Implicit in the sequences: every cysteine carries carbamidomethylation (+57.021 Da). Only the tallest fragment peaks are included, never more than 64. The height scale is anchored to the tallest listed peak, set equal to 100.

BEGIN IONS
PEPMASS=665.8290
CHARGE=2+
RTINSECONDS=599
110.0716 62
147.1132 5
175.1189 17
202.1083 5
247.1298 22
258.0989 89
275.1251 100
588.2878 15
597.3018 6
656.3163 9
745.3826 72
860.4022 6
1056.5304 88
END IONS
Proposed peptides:
  HHPVDPSVSAER	0.90
PTMs: none | Error: +0.7 ppm | Bond coverage: 5 of 11 | Source protein: RNA polymerase sigma-70 region 4 domain-containing protein (MXAN_1514, Q1DC57) | Measured neutral mass: 1329.643 Da
Fragment ions: 275.1251 -> b2+ | 1056.5304 -> y10+ | 745.3826 -> y7+ | 110.0716 -> imm. H | 247.1298 -> a2+ | 175.1189 -> y1+ | 588.2878 -> y11-H2O++ | 597.3018 -> y11++ | 860.4022 -> y8+

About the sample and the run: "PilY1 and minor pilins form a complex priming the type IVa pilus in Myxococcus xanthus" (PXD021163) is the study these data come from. The analysed material came from Myxococcus xanthus DK 1622. The sample: strain: DK1622 derivative. The digesting enzyme was trypsin. Measured on Q Exactive.